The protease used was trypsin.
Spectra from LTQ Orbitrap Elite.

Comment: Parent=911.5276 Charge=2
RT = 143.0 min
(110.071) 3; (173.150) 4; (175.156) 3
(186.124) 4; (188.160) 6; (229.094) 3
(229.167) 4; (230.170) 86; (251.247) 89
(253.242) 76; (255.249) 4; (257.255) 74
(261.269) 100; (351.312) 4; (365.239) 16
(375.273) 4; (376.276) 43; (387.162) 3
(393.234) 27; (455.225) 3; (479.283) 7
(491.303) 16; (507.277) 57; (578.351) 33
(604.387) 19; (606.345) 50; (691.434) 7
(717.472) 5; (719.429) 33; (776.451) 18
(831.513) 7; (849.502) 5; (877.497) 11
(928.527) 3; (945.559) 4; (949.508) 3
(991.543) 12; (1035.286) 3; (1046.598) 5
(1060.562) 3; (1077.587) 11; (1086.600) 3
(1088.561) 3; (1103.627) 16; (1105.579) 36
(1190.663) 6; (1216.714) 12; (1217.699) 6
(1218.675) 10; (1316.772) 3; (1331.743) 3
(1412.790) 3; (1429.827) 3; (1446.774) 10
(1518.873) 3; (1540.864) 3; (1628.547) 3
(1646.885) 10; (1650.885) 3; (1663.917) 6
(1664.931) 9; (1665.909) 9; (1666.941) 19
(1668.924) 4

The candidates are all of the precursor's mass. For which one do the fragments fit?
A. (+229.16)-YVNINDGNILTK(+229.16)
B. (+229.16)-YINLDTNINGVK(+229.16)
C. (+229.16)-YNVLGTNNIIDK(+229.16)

Option C.

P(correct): 0.99
Assignments: int(NN) at 229.094, intact tag at 230.170, a1 at 365.239, y1 at 376.276, int(GTNN) at 387.162, b1 at 393.234, a2 at 479.283, y2 at 491.303, b2 at 507.277, a3 at 578.351, y3 at 604.387, b3 at 606.345, a4 at 691.434, y4 at 717.472, b4 at 719.429, b5 at 776.451, y5 at 831.513, a6 at 849.502, b6 at 877.497, y6-17 at 928.527, y6 at 945.559, b7 at 991.543, y7 at 1046.598, a8 at 1077.587, y8-17 at 1086.600, b8-17 at 1088.561, y8 at 1103.627, b8 at 1105.579, y9 at 1216.714, b9 at 1218.675, b10 at 1331.743, y11-17 at 1412.790, y11 at 1429.827, b11 at 1446.774